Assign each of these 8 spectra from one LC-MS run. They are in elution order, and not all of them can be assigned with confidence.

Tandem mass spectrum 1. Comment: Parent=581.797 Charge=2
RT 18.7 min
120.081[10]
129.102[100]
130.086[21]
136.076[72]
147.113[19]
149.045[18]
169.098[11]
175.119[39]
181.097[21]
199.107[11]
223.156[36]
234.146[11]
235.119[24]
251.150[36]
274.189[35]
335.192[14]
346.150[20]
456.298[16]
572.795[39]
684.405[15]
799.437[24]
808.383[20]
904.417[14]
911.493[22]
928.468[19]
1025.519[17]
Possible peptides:
- HPEDVEPALR (99%)
Elemental formula: C50H79N15O17
Calculated monoisotopic mass: 1161.5778 Da
Ion assignments:
  175.119 y1
  456.298 y4
  684.405 y6
  799.437 y7
  928.468 y8
  1025.519 y9
  235.119 b2
  346.150 b3-H2O
  572.795 precursor-H2O(2+)

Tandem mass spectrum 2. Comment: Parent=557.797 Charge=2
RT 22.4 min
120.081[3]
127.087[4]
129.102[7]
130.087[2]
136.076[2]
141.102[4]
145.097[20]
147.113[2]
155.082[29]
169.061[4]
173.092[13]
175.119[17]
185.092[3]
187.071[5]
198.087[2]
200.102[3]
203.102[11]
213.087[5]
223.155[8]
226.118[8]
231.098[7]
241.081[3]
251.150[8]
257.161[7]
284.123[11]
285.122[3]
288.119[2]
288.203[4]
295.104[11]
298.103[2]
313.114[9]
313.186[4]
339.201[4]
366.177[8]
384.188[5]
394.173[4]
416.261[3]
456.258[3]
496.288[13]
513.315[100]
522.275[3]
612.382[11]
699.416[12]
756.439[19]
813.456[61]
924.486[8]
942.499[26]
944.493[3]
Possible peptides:
- ATEGGSVPQIR (99%)
Elemental formula: C46H79N15O17
Calculated monoisotopic mass: 1113.5778 Da
Ion assignments:
  175.119 y1
  288.203 y2
  416.261 y3
  513.315 y4
  612.382 y5
  699.416 y6
  756.439 y7
  813.456 y8
  942.499 y9
  522.275 y10(2+)
  173.092 b2
  496.288 y4-NH3
  924.486 y9-H2O
  155.082 b2-H2O
  284.123 b3-H2O
  145.097 a2
  169.061 internal EG-H2O
  187.071 internal EG
  203.102 internal TE-CO
  213.087 internal TE-H2O
  226.118 internal PQ
  231.098 internal TE
  288.119 internal TEG
  339.201 internal PQI

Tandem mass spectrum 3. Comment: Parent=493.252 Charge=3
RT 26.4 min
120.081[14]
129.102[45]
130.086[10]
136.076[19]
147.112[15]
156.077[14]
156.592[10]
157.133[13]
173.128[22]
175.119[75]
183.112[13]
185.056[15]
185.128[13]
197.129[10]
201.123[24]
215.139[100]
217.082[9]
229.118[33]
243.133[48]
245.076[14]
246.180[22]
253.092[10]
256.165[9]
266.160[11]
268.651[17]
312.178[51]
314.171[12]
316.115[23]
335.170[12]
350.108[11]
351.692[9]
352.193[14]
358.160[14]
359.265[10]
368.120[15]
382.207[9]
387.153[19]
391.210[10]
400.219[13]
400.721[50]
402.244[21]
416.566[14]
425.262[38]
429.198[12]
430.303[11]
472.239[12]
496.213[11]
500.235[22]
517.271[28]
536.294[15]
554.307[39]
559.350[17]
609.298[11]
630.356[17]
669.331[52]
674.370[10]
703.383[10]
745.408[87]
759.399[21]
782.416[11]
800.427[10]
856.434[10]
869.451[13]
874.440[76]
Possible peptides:
- DDHKLSLDELHR (99%)
Elemental formula: C62H100N20O22
Calculated monoisotopic mass: 1476.7321 Da
Ion assignments:
  175.119 y1
  312.178 y2
  156.592 y2(2+)
  425.262 y3
  554.307 y4
  669.331 y5
  335.170 y5(2+)
  782.416 y6
  869.451 y7
  416.566 y10(3+)
  368.120 b3
  496.213 b4
  609.298 b5
  536.294 y4-H2O
  268.651 y4-H2O(2+)
  350.108 b3-H2O
  358.160 internal LDE

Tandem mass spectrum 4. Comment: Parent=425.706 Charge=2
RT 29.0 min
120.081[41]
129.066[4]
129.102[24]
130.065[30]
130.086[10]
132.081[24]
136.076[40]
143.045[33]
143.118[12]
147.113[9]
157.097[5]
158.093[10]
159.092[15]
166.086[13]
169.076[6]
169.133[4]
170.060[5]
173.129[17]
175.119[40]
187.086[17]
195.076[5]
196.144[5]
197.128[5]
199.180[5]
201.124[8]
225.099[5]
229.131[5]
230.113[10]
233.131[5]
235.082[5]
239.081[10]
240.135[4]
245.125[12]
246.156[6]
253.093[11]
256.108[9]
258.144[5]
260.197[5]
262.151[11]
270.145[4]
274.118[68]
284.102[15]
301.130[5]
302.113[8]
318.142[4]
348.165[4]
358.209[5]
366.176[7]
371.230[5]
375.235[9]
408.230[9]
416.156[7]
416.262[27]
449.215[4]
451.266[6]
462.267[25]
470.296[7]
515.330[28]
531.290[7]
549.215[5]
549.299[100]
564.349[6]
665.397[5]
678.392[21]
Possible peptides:
- DWSSLSR (99%)
Elemental formula: C36H55N11O13
Calculated monoisotopic mass: 849.3981 Da
Ion assignments:
  175.119 y1
  262.151 y2
  375.235 y3
  462.267 y4
  549.299 y5
  302.113 b2
  158.093 y1-NH3
  245.125 y2-NH3
  358.209 y3-NH3
  531.290 y5-H2O
  284.102 b2-H2O
  274.118 a2
  159.092 imm W

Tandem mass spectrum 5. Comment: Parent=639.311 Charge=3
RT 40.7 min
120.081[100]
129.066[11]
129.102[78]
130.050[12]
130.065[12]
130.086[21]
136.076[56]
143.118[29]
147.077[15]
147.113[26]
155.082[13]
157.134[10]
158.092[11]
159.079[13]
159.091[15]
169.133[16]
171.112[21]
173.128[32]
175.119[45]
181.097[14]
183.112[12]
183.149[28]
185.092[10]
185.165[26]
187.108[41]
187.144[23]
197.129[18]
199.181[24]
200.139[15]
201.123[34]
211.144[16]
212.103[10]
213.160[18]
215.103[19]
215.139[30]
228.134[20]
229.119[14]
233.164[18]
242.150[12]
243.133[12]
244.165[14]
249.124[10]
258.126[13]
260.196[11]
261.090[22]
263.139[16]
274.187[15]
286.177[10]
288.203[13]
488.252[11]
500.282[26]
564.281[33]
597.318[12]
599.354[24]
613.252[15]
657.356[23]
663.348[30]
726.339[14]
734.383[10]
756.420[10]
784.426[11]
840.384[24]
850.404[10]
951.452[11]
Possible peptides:
- SGTHTEINLDNAVEM(ox)IR (90%)
Elemental formula: C78H130N24O30S
Calculated monoisotopic mass: 1914.9105 Da
Ion assignments:
  175.119 y1
  288.203 y2
  564.281 y4
  663.348 y5
  734.383 y6
  613.252 b6
  726.339 b7
  840.384 b8
  158.092 y1-NH3
  500.282 y4-CH4SO
  599.354 y5-CH4SO
  784.426 y7-CH4SO

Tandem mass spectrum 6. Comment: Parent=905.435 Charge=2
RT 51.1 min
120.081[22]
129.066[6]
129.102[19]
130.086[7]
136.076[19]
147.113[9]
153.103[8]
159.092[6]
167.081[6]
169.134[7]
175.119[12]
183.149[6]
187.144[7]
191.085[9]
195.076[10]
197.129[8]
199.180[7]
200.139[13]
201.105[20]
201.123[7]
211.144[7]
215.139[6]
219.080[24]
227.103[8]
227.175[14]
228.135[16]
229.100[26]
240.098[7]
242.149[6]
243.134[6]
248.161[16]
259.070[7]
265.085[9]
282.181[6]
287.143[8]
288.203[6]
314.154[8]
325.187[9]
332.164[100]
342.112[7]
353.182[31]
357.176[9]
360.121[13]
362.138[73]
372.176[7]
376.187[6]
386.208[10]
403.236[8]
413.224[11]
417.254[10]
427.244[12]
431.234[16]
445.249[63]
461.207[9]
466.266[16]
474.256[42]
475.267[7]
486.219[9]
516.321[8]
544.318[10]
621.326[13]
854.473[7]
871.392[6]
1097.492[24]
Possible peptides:
- QM(ox)TIDDLNEIFPETK (75%)
Ion assignments:
  147.113 y1
  248.161 y2
  474.256 y4
  621.326 y5
  129.102 y1-H2O
  130.086 y1-NH3
  259.070 b2-NH3
  360.121 b3-NH3
  120.081 imm F

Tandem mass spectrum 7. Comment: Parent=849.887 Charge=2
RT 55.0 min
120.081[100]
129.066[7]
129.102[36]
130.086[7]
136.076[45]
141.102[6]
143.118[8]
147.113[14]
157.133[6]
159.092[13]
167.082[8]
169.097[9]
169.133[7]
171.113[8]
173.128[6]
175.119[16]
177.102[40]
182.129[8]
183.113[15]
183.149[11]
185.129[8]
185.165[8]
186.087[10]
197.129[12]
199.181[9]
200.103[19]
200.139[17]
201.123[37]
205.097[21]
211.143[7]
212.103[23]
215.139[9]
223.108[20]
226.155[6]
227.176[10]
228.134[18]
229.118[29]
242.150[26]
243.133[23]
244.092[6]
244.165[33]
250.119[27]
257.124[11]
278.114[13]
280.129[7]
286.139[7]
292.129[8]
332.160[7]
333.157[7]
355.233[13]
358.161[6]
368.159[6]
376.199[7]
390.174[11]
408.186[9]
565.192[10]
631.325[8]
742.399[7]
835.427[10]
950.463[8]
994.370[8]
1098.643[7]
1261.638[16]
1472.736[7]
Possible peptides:
- NYDGDVQSDILAQGFG (80%)
Ion assignments:
  223.108 y2
  280.129 y3
  408.186 y4
  278.114 b2
  565.192 b5
  994.370 b9
  205.097 y2-H2O
  250.119 a2
  257.124 internal AQG
  333.157 internal QGF
  120.081 imm F
  136.076 imm Y

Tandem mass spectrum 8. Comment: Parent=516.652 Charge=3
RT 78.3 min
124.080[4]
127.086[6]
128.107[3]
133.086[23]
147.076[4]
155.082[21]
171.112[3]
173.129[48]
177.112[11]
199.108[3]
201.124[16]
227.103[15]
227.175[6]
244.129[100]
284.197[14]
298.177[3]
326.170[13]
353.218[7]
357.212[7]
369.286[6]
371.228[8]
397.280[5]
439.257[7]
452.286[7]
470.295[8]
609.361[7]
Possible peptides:
- TVLGVPEVLLGILPGA (90%)
Elemental formula: C73H126N16O20
Calculated monoisotopic mass: 1546.9334 Da
Ion assignments:
  147.076 y2
  244.129 y3
  357.212 y4
  201.124 b2
  371.228 b4
  470.295 b5
  353.218 b4-H2O
  452.286 b5-H2O
  173.129 a2
  127.086 internal PG-CO
  155.082 internal PG
  171.112 internal LG
  199.108 internal PE-CO
  227.103 internal PE
  227.175 internal LL
  284.197 internal LLG
  326.170 internal VPE
  397.280 internal LLGI
  439.257 internal PEVL
  609.361 internal PEVLLG

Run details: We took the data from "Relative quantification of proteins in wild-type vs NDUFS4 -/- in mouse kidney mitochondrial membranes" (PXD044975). Taxonomy: Mus musculus. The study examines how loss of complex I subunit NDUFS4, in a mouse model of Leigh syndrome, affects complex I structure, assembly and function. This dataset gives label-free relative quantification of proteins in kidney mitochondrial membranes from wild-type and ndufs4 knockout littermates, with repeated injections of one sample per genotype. Kidney mitochondrial membranes (20 µg) digested with trypsin in 0.5% deoxycholate for 48 h; deoxycholate removed by ethyl acetate extraction; nano C18 reverse-phase LC, 84 min gradient; Q Exactive Plus, HCD top-10 DDA, label-free. Experimental condition: material: kidney mitochondrial membranes; genotype: Ndufs4 knockout (-/-); health: Leigh syndrome model; time: age 4-5 weeks. Enzyme used for proteolysis: trypsin. The technique used to fragment the peptides was HCD.